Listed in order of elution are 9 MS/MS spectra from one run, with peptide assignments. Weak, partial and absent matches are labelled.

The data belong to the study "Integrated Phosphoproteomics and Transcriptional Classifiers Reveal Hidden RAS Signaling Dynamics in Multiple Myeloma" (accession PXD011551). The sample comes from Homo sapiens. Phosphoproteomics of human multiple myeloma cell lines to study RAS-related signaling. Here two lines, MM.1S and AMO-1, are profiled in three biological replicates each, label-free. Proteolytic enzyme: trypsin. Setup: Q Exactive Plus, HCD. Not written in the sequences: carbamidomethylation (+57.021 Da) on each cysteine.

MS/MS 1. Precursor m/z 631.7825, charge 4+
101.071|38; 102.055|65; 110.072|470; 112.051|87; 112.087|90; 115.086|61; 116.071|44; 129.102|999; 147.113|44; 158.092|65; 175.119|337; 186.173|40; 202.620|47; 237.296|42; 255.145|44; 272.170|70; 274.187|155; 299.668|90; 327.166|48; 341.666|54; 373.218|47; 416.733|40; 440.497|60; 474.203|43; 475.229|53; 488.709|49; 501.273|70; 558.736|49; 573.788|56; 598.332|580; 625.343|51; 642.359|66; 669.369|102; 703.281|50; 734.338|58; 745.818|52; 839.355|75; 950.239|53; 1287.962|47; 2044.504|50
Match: RGSSSSS[Phospho]PEHSASSDSTKAPQTPR
Assignment confidence: uncertain, 40%
Also possible: RGSSSSSPEHS[Phospho]ASSDSTKAPQTPR (outside chance, 10%); RGSSSSSPEHSASS[Phospho]DSTKAPQTPR (outside chance, 10%); RGSSSSSPEHSAS[Phospho]SDSTKAPQTPR (outside chance, 5%)
Localization is not certain.
Fragment annotation under the best match:
imm(Q): 101.071
imm(E): 102.055
imm(H): 110.072
imm(R-17): 112.087
y1-17: 158.092
y1: 175.119
y2-17: 255.145
y2: 272.170
y5^2+: 299.668
internal PQT: 327.166
y3: 373.218
b5: 475.229
y4: 501.273
y5: 598.332
y6: 669.369

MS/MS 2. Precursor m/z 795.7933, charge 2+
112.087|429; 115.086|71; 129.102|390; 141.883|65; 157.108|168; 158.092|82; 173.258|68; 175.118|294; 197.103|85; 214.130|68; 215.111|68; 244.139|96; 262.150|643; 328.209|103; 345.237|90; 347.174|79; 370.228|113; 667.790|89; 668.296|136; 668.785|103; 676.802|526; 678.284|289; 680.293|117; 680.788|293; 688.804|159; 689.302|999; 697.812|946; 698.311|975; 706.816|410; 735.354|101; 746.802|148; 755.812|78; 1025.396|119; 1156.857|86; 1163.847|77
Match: RGRS[Phospho]YDS[Phospho]SMESR
Assignment confidence: outside chance, 30%
Also possible: RGRS[Phospho]YDSS[Phospho]MESR (outside chance, 20%); RGRSY[Phospho]DS[Phospho]SMESR (outside chance, 10%); RGRS[Phospho]YDSSMES[Phospho]R (outside chance, 10%)
Localization is not certain.
Fragment annotation under the best match:
imm(R-17): 112.087
y1-18: 157.108
y1-17: 158.092
y1: 175.118
b2-17: 197.103
b2: 214.130
y2-18: 244.139
y2: 262.150
b3: 370.228
y6-98: 678.284
precursor-98^2+: 746.802

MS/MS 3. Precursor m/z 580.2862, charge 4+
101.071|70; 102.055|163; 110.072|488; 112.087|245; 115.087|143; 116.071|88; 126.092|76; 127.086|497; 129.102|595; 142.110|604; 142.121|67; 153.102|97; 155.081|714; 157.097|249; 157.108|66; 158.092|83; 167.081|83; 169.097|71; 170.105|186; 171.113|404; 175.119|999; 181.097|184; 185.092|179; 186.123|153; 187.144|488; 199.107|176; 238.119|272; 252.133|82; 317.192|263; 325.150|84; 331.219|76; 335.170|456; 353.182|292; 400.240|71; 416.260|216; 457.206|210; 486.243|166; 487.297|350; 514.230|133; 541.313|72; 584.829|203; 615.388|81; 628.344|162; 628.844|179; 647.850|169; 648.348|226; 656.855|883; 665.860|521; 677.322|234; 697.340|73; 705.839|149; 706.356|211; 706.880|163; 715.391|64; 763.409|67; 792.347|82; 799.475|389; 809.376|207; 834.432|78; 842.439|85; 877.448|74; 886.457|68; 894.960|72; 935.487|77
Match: PGPTPSGTNVGSSGRS[Phospho]PSKAVAAR
Assignment confidence: probable, 95%
Formula: C92H157N32O36P
Calculated mass: 2317.1176 Da
Matched intensity: 64%
From protein: Protein transport protein Sec61 subunit beta (SEC61B, P60468)
Residues: 2-25
Fragment annotation:
imm(R-17): 112.087
a2: 127.086
internal VG-28: 129.102
b2: 155.081
internal VG: 157.097
y1-18: 157.108
y1-17: 158.092
internal PS-18: 167.081
internal AV: 171.113
y1: 175.119
internal PT-18: 181.097
internal PS: 185.092
internal PT: 199.107
b3: 252.133
y3: 317.192
b4-18: 335.170
b4: 353.182
y8^2+: 400.240
y4: 416.260
internal PSGTN: 457.206
y5: 487.297
y11-98^2+: 541.313
y12-98^2+: 584.829
y6: 615.388
y13-98^2+: 628.344
y13-98^2+ M+1: 628.844
y14-98^2+: 656.855
y13^2+: 677.322
y14-17^2+: 697.340
y14^2+: 705.839
y16-98^2+: 763.409
b9-17: 792.347
y8: 799.475
b9: 809.376
y18-98^2+: 842.439

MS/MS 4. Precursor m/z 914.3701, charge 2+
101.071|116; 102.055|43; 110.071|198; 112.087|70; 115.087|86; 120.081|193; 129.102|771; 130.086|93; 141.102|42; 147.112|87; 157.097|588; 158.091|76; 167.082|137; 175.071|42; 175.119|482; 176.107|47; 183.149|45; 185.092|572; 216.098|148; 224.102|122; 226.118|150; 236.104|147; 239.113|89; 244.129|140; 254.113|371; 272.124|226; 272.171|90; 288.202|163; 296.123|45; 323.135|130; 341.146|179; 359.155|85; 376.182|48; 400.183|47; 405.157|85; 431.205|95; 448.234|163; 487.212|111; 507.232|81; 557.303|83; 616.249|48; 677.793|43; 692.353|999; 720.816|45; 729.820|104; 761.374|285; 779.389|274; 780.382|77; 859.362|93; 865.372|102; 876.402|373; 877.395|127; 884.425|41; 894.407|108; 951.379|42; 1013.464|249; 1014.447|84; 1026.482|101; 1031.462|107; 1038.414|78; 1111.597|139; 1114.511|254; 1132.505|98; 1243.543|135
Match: SPSSQETHDS[Phospho]PFCLR
Assignment confidence: probable, 95%
Formula: C72H111N22O30PS
Calculated mass: 1826.7295 Da
Matched intensity: 67%
From protein: DEP domain-containing mTOR-interacting protein (DEPTOR, Q8TB45)
Residues: 235-249
Fragment annotation:
imm(Q): 101.071
imm(E): 102.055
imm(H): 110.071
imm(R-17): 112.087
imm(F): 120.081
a2: 157.097
y1-17: 158.091
b2-18: 167.082
internal SS: 175.071
y1: 175.119
b2: 185.092
internal SQ: 216.098
internal TH: 239.113
a3: 244.129
b3-18: 254.113
b3: 272.124
y2: 288.202
b4-18: 341.146
b4: 359.155
internal PSSQ: 400.183
internal PFC: 405.157
y3-17: 431.205
y3: 448.234
b5: 487.212
y8-98^2+: 507.232
y5: 692.353
y12-98^2+: 729.820
y6-98: 761.374
y7-98: 876.402
b9-18: 951.379
y8-98: 1013.464
b10-98: 1038.414
y9-98: 1114.511
y10-98: 1243.543

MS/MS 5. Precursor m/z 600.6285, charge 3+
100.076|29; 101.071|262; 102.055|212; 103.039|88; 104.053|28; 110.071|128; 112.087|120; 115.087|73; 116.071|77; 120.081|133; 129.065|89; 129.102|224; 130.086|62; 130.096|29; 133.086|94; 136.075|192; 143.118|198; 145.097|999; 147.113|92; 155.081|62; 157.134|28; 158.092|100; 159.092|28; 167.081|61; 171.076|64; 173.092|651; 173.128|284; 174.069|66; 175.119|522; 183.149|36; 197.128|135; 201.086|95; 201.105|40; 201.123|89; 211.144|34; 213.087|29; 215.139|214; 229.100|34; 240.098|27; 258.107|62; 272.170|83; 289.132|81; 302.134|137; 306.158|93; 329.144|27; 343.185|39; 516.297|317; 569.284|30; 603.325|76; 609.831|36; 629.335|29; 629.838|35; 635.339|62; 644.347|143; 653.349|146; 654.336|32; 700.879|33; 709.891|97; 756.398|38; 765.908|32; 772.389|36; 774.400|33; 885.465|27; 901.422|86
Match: TAEIS[Phospho]STALRSSPIMR
Assignment confidence: favoured, 80%
Also possible: TAEISS[Phospho]TALRSSPIMR (outside chance, 5%); TAEISSTALRS[Phospho]SPIMR (outside chance, 5%)
Localization is not certain.
From protein: Inositol hexakisphosphate and diphosphoinositol-pentakisphosphate kinase 2 (PPIP5K2, O43314)
Residues: 1161-1176
Fragment annotation under the best match:
imm(E): 102.055
imm(M): 104.053
imm(R-17): 112.087
a2: 145.097
b2-18: 155.081
y1-17: 158.092
b2: 173.092
y1: 175.119
internal PI-28: 183.149
internal AE: 201.086
internal PI: 211.144
y2-17: 289.132
b3: 302.134
y2: 306.158
y4: 516.297
y5: 603.325
y11^2+: 609.831
y12-98^2+: 644.347
y13-98^2+: 700.879

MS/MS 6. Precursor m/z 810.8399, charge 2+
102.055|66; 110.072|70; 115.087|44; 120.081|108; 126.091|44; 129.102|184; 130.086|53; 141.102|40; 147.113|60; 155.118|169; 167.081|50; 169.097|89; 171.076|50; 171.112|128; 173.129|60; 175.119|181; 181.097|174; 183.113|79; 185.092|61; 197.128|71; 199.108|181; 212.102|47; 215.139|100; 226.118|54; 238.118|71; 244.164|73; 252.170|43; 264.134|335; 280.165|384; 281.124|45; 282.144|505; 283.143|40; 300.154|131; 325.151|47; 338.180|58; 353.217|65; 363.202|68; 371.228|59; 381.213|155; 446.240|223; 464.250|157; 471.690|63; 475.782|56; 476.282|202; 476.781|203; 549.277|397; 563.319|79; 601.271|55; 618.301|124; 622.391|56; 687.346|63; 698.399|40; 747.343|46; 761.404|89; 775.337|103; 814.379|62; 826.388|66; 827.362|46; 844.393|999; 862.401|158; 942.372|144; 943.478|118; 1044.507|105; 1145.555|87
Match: S[Phospho]LPTTVPES[Phospho]PNYR
Assignment confidence: secure, 98%
Formula: C64H103N17O28P2
Calculated mass: 1619.6634 Da
Matched intensity: 44%
From protein: La-related protein 1 (LARP1, Q6PKG0)
Residues: 766-778
Fragment annotation:
imm(E): 102.055
y1: 175.119
b2-98: 183.113
b3-98: 280.165
internal PTT-18: 282.144
internal PTT: 300.154
y2: 338.180
b4-98: 381.213
y7^2+: 471.690
y4: 549.277
y5-98: 618.301
y6-98: 747.343
y7-98: 844.393
y7: 942.372
y9-98: 1044.507
y10-98: 1145.555

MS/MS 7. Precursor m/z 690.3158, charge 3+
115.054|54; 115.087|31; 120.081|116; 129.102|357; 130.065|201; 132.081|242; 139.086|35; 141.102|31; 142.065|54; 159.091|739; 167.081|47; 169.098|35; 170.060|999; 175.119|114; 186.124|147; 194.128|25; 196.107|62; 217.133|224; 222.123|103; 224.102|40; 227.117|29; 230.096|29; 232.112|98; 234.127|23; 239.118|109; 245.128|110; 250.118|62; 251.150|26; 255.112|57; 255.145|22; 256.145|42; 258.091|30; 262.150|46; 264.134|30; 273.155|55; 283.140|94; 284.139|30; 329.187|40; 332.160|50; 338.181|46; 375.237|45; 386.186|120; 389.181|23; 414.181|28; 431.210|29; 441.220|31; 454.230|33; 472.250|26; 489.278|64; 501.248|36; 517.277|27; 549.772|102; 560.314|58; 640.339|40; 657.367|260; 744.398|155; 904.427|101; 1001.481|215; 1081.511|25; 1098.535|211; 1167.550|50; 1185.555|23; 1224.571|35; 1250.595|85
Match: WPFSGKTS[Phospho]PPCSPANLSR
Assignment confidence: probable, 85%
Also possible: WPFS[Phospho]GKTSPPCSPANLSR (outside chance, 5%); WPFSGKT[Phospho]SPPCSPANLSR (outside chance, 5%)
Localization is not certain.
Formula: C88H134N25O29PS
Calculated mass: 2067.9238 Da
Matched intensity: 49%
From protein: Choline-phosphate cytidylyltransferase A (PCYT1A, P49585)
Residues: 336-353
Fragment annotation under the best match:
imm(F): 120.081
internal PA-28: 141.102
imm(W): 159.091
internal PA: 169.098
y1: 175.119
internal GK: 186.124
internal PC-28: 230.096
y2-17: 245.128
internal SGK-18: 255.145
a2: 256.145
internal PC: 258.091
y2: 262.150
internal SGK: 273.155
internal PAN: 283.140
b2: 284.139
y6^2+: 329.187
internal PFS: 332.160
y3: 375.237
internal PFSG: 389.181
b3: 431.210
y4-17: 472.250
y4: 489.278
y9^2+: 501.248
internal PFSGK: 517.277
y10^2+: 549.772
y5: 560.314
y6-17: 640.339
y6: 657.367
y7: 744.398
y8: 904.427
y9: 1001.481
y10-17: 1081.511
y10: 1098.535
y11-98: 1167.550

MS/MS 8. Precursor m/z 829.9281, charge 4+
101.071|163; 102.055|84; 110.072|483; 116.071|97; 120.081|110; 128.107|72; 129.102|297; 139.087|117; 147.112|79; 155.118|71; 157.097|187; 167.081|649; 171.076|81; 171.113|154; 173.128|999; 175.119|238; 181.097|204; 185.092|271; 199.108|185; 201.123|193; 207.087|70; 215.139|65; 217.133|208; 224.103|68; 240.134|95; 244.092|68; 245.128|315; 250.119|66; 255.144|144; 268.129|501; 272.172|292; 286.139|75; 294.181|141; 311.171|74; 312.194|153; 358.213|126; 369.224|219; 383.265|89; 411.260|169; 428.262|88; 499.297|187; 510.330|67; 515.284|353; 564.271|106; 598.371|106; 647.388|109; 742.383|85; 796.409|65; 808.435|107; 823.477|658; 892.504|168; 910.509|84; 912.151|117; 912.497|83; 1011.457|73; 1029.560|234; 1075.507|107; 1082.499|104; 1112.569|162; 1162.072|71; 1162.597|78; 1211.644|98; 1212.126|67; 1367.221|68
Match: TVPSTPTLVVPHRTDGFAEAIHS[Phospho]PQVAGVPR
Assignment confidence: probable, 90%
Formula: C144H231N42O46P
Calculated mass: 3315.6765 Da
Matched intensity: 72%
From protein: Nucleoprotein TPR (TPR, P12270)
Residues: 2133-2163
Fragment annotation:
imm(Q): 101.071
imm(E): 102.055
imm(H): 110.072
imm(F): 120.081
internal GV-28: 129.102
internal GV: 157.097
internal PS-18: 167.081
internal VA: 171.113
a2: 173.128
y1: 175.119
internal TP-18: 181.097
internal PS: 185.092
internal TP: 199.108
b2: 201.123
internal TL: 215.139
y2-17: 255.144
internal PST-18: 268.129
y2: 272.172
internal PST: 286.139
internal PTL-18: 294.181
internal PTL: 312.194
internal PTLV: 411.260
y4: 428.262
y5: 499.297
internal PTLVV: 510.330
y10-98^2+: 515.284
y10^2+: 564.271
y6: 598.371
y8: 823.477
y9-98: 892.504
y10-98: 1029.560
y21-98^2+: 1112.569
y23-98^2+: 1211.644
y26-98^2+: 1367.221

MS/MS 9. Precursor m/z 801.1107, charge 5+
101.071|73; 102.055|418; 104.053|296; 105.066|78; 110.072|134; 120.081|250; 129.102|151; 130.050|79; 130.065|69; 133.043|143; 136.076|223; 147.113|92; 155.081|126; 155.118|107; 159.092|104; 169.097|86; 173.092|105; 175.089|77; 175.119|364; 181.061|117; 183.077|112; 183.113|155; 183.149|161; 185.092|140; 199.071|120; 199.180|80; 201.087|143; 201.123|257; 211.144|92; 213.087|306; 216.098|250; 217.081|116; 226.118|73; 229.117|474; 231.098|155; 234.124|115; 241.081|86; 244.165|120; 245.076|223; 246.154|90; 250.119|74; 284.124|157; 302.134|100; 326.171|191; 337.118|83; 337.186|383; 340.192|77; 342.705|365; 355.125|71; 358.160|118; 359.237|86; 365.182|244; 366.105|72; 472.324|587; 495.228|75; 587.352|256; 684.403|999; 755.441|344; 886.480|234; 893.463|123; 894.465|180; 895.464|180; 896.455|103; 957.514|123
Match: IDEPST[Phospho]PYHS[Phospho]MMGDDEDACSDTEATEAMAPDILAR
Assignment confidence: outside chance, 20%
Also possible: IDEPS[Phospho]T[Phospho]PYHSMMGDDEDACSDTEATEAMAPDILAR (outside chance, 15%); IDEPS[Phospho]TPYHS[Phospho]MMGDDEDACSDTEATEAMAPDILAR (outside chance, 10%); IDEPST[Phospho]PYHSMMGDDEDACS[Phospho]DTEATEAMAPDILAR (outside chance, 5%)
Localization is not certain.
Fragment annotation under the best match:
imm(E): 102.055
imm(M): 104.053
imm(H): 110.072
imm(C(cam)): 133.043
imm(Y): 136.076
internal AT-18: 155.081
internal AP: 169.097
internal AT: 173.092
y1: 175.119
internal EA-18: 183.077
internal PS: 185.092
internal DT-18: 199.071
internal EA: 201.087
a2: 201.123
internal PD: 213.087
internal DT: 217.081
b2: 229.117
internal TE: 231.098
internal DE: 245.076
y2: 246.154
internal APD: 284.124
internal TEA: 302.134
internal PDI: 326.171
y6^2+: 342.705
b3: 358.160
y3: 359.237
internal PST[Phospho]: 366.105
y4: 472.324
y5: 587.352
y6: 684.403
y7: 755.441
y8: 886.480
y9: 957.514